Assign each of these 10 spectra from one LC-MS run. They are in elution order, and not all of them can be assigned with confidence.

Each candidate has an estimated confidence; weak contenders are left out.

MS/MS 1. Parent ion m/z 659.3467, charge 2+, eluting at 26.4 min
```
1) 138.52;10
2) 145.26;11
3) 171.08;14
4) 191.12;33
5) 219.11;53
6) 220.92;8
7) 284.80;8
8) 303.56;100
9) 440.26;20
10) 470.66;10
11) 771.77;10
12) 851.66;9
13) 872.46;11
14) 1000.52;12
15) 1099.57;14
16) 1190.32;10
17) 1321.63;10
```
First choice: AFVEDSTKPAPR
Est. probability: 85%
From protein: Olfactomedin like 1 (OLFML1, F6QLR9) | Residues the ladder does not order: A1-F2, E4-K8, P9-R12
Annotation: 440.26: y4 | 1000.52: y9 | 1099.57: y10 | 219.11: b2 | 191.12: a2

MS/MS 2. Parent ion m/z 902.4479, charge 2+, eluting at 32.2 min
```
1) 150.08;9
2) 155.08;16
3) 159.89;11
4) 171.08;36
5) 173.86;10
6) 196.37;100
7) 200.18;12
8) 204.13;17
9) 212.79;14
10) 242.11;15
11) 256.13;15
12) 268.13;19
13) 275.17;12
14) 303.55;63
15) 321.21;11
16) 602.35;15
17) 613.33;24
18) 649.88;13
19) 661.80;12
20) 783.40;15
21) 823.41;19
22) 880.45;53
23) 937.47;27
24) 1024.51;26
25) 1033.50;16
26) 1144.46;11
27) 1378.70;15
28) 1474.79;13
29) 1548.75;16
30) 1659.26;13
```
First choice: TGPP[+15.9949]GPSGISGPP[+15.9949]GPP[+15.9949]GAAGK
Est. probability: 70%
Annotation: 204.13: y2 | 275.17: y3 | 613.33: y7 | 783.40: y9 | 880.45: y10 | 937.47: y11 | 1024.51: y12 | 1378.70: y16 | 1548.75: y18 | 823.41: y19(2+) | 256.13: b3 | 242.11: internal GPS | 268.13: internal GPP[+15.9949]

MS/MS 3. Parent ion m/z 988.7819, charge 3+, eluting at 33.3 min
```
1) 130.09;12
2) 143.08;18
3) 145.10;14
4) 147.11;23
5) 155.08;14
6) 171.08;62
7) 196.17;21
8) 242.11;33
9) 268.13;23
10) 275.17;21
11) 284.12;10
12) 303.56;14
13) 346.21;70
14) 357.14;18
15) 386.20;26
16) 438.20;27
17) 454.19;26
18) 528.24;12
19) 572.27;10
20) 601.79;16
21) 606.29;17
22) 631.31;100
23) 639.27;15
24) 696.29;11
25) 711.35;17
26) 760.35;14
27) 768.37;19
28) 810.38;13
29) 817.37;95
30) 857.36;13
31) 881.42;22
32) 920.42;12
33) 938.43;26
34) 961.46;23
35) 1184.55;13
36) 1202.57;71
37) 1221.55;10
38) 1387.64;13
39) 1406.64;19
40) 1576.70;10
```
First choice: unknown

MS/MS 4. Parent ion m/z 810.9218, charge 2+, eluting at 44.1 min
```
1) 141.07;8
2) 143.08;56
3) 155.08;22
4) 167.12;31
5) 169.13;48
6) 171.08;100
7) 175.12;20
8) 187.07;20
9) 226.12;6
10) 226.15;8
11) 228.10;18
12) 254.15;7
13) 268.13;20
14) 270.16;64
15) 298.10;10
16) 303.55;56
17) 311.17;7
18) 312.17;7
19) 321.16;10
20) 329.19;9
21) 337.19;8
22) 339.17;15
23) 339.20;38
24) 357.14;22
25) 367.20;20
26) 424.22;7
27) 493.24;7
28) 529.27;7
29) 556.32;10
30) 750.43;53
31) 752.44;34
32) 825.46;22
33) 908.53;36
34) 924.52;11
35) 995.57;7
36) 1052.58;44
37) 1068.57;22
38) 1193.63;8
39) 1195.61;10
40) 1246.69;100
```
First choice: GEP[+15.9949]GP[+15.9949]VGSVGPVGAVGPR
Est. probability: 75%
Annotation: 175.12: y1 | 329.19: y3 | 556.32: y6 | 752.44: y8 | 908.53: y10 | 995.57: y11 | 1052.58: y12 | 187.07: b2 | 357.14: b4 | 312.17: y3-NH3 | 1246.69: y14-H2O | 254.15: internal VGP | 311.17: internal GPVG

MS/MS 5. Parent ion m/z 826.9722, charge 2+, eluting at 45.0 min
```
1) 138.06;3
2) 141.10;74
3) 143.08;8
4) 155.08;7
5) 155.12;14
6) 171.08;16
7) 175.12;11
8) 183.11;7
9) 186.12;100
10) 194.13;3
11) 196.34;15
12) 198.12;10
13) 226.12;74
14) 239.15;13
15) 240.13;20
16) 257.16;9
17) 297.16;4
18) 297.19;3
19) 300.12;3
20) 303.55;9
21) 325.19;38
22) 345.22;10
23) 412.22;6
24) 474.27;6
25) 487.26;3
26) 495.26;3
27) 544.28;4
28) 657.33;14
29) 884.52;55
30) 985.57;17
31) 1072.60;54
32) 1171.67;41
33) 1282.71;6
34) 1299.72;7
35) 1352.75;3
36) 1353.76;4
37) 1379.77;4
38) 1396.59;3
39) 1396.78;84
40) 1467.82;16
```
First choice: [+57.0215]-KAPQVSTPTLVEIGR
Est. probability: 90%
From protein: Albumin (ALB, P35747) | Residues the ladder does not order: P8-V11, I13-G14
Annotation: 175.12: y1 | 345.22: y3 | 474.27: y4 | 884.52: y8 | 985.57: y9 | 1072.60: y10 | 1171.67: y11 | 1299.72: y12 | 1396.78: y13 | 1467.82: y14 | 186.12: b1 | 257.16: b2 | 1282.71: y12-NH3 | 1379.77: y13-NH3 | 239.15: b2-H2O | 240.13: b2-NH3 | 198.12: internal PQ-CO | 226.12: internal PQ | 297.16: internal APQ | 325.19: internal PQV | 412.22: internal PQVS

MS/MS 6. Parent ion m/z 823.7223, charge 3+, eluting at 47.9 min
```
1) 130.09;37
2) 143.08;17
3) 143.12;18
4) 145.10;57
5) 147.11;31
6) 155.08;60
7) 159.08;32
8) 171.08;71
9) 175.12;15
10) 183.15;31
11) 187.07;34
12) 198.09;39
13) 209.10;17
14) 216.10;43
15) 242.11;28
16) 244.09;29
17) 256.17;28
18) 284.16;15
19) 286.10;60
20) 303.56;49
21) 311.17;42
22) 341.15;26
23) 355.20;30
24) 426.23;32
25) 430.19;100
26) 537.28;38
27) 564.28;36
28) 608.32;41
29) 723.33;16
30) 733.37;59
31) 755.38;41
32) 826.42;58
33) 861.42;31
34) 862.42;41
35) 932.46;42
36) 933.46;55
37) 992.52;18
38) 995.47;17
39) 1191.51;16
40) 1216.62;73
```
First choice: [+57.0215]-GTLAHAFAPGEGLGGDTHFDNAEK
Est. probability: 40%
Annotation: 147.11: y1 | 723.33: y6 | 216.10: b2 | 537.28: b5 | 608.32: b6 | 755.38: b7 | 826.42: b8 | 130.09: y1-NH3 | 198.09: b2-H2O | 311.17: b3-H2O | 244.09: internal GEG | 341.15: internal PGEG

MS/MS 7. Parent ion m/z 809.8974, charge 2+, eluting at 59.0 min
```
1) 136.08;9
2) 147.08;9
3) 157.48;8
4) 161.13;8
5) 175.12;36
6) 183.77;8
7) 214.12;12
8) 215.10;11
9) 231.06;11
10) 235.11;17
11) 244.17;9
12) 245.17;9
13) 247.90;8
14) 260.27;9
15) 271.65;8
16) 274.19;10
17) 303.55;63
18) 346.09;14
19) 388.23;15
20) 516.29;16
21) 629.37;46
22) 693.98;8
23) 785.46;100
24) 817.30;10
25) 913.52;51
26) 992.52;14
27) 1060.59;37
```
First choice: GGVN[+0.9840]DN[+0.9840]FQGVLQNVR
Est. probability: 95%
From protein: Thrombospondin-1 (THBS1, F6YR34) | Residues the ladder does not order: G1-V3, N4-N6, G9-V10
Annotation: 175.12: y1 | 274.19: y2 | 388.23: y3 | 516.29: y4 | 629.37: y5 | 785.46: y7 | 913.52: y8 | 1060.59: y9 | 214.12: b3 | 817.30: b8-NH3 | 215.10: internal VN[+0.9840] | 231.06: internal N[+0.9840]D | 346.09: internal N[+0.9840]DN[+0.9840]

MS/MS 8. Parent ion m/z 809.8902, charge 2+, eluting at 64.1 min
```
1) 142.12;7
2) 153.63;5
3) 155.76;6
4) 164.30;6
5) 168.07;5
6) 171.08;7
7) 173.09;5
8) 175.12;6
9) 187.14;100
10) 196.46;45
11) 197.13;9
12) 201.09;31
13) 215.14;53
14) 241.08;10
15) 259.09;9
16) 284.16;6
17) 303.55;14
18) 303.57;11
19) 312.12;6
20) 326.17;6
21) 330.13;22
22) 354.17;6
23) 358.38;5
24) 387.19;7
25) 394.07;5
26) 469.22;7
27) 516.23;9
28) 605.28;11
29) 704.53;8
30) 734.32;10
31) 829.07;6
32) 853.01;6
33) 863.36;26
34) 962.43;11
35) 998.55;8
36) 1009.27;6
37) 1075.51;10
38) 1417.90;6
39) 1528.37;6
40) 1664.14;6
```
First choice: TLAEELVQ[+0.9840]EAEEEK
Est. probability: 90%
From protein: Olfactomedin like 1 (OLFML1, F6QLR9) | Residues the ladder does not order: T1-L2, A3-E5, A10-K14
Annotation: 605.28: y5 | 734.32: y6 | 863.36: y7 | 962.43: y8 | 1075.51: y9 | 215.14: b2 | 387.19: y3-H2O | 516.23: y4-H2O | 197.13: b2-H2O | 187.14: a2 | 173.09: internal AE-CO | 201.09: internal AE | 241.08: internal EE-H2O | 259.09: internal EE | 312.12: internal AEE-H2O | 330.13: internal AEE

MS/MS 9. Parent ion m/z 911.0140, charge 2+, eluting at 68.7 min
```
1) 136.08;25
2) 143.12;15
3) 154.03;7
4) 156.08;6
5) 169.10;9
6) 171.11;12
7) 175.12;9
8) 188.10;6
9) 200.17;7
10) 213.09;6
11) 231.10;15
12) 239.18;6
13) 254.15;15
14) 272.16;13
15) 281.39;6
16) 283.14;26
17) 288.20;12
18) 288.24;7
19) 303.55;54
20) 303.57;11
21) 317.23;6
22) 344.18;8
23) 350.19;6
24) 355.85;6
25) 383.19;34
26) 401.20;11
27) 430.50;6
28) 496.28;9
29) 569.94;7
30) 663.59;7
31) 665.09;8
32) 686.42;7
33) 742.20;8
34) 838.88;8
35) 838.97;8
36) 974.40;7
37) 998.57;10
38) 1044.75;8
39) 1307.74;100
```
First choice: GLTEIPANLPEGIVEIR
Est. probability: 90%
From protein: Slit homolog 3 protein (SLIT3, A0A9L0THH5) | Residues the ladder does not order: G1-L2, P6-E11, G12-E15
Annotation: 175.12: y1 | 288.20: y2 | 686.42: y6 | 1307.74: y12 | 171.11: b2 | 272.16: b3 | 401.20: b4 | 254.15: b3-H2O | 383.19: b4-H2O | 496.28: b5-H2O | 143.12: a2 | 169.10: internal PA | 213.09: internal TE-H2O | 231.10: internal TE | 283.14: internal PAN | 344.18: internal LTE

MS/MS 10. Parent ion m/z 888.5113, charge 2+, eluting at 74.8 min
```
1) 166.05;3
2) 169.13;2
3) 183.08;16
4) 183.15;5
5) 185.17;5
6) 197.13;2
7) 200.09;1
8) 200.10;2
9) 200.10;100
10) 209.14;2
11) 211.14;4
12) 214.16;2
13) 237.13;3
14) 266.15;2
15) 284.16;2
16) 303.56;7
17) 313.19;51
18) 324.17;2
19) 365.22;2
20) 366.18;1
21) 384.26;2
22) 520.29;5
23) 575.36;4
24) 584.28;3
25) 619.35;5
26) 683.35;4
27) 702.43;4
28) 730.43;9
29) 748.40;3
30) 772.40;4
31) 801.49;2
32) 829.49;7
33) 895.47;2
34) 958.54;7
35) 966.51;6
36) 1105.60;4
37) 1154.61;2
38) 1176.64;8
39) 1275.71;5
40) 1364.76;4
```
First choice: AQLVPLPVSVHVEFAVA
Est. probability: 45%
Annotation: 772.40: y7 | 1154.61: y11 | 1364.76: y13 | 200.10: b2 | 313.19: b3 | 183.08: b2-NH3 | 801.49: b8-NH3 | 169.13: internal VP-CO | 183.15: internal PL-CO | 197.13: internal VP | 209.14: internal VH-CO | 211.14: internal PL | 237.13: internal VH | 266.15: internal PVS-H2O | 284.16: internal PVS | 324.17: internal SVH | 366.18: internal HVE | 520.29: internal PVSVH | 619.35: internal PVSVHV

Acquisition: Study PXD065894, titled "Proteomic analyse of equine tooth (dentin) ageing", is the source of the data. Organism of origin: Equus caballus. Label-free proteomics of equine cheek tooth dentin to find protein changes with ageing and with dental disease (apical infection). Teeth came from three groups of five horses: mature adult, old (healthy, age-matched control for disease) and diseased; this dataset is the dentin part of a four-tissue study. Sample details: material: dentin. The proteins underwent trypsin digestion. Instrument for these spectra: Q Exactive HF.